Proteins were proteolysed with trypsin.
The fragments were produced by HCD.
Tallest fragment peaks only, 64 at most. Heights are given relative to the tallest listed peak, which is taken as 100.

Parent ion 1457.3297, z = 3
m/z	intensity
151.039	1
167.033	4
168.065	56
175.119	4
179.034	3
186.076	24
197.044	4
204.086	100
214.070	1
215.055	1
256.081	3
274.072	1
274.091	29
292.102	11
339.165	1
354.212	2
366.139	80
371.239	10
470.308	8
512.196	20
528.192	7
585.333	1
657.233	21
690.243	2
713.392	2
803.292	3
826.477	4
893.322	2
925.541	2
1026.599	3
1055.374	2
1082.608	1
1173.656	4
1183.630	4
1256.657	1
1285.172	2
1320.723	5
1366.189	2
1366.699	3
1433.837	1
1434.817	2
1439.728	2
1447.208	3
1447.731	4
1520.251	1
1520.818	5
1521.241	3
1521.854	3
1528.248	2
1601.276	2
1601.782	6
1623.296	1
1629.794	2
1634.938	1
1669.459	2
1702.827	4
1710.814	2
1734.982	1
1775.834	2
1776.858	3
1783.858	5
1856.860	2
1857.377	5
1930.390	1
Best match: VSNQTLSLFFTVLQDVPVR plus an N-glycan near 2206 Da; its composition is open, taking the precursor as the M+1 isotope peak, probable, 90%
Observed mass: 4368.967 Da
Assigned peaks:
175.119 → y1
371.239 → y3
470.308 → y4
585.333 → y5
713.392 → y6
826.477 → y7
925.541 → y8
1026.599 → y9
1173.656 → y10
1320.723 → y11
1734.982 → y15
354.212 → y3-NH3
168.065 → HexNAc-2H2O
186.076 → HexNAc-H2O
204.086 → HexNAc
274.091 → NeuAc-H2O
292.102 → NeuAc
366.139 → HexHexNAc
512.196 → HexHexNAcFuc
528.192 → Hex2HexNAc
657.233 → HexHexNAcNeuAc
1183.630 → Y1(2+)
1256.657 → Y1+Fuc(2+)
1285.172 → Y2(2+)
1366.189 → Y3(2+)
1447.208 → Y4(2+)
1528.248 → Y5(2+)
1366.699 → Y3(2+) M+1